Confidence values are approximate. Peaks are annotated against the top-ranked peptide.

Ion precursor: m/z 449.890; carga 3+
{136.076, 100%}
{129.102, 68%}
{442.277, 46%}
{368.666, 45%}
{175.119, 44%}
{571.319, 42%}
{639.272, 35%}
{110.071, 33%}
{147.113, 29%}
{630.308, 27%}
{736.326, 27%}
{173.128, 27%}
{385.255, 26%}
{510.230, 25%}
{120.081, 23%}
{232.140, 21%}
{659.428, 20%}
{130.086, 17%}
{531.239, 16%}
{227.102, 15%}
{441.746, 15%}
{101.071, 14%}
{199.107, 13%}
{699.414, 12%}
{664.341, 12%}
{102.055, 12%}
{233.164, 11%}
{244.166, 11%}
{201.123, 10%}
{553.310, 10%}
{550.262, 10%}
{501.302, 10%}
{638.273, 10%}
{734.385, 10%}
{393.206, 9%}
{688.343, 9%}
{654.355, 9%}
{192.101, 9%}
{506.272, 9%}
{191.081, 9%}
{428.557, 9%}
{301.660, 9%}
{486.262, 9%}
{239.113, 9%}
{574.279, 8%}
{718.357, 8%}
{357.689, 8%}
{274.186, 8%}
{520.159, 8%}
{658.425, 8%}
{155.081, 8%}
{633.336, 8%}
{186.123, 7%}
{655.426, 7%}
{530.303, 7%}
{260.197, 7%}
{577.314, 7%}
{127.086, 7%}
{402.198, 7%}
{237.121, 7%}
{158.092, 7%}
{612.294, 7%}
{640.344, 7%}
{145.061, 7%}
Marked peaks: {"175.119": "y1", "385.255": "y3", "442.277": "y4", "571.319": "y5", "718.357": "y6", "145.061": "b2", "402.198": "b4", "531.239": "b5", "630.308": "b6", "158.092": "y1-NH3", "553.310": "y5-H2O", "654.355": "y6-CH4SO", "612.294": "b6-H2O", "428.557": "precursor-CH4SO 3+", "102.055": "imm(E)"}
Rank 1: SGKEEVM(+15.99)EGPLR
Posterior probability: 99%
Formula: C55H94N16O21S
Theoretical neutral mass: 1346.6500 Da
Share of listed intensity explained: 26%
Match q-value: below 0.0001
Source protein: Intercellular adhesion molecule 5 (Icam5, Q60625)
Protein's organism: Mus musculus
Neutral mass: 1346.648 Da
Residues whose order the peaks leave open: S1-G2, K3-E4, P10-L11

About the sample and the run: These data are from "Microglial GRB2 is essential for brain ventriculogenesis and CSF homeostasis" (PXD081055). Sampled organism(s): Mus musculus. Recorded for this sample: material: whole brain; genotype: wild type (Grb2 fl/fl control). Digestion enzyme: trypsin. Precursors were fragmented using HCD; instrument: Q Exactive Plus.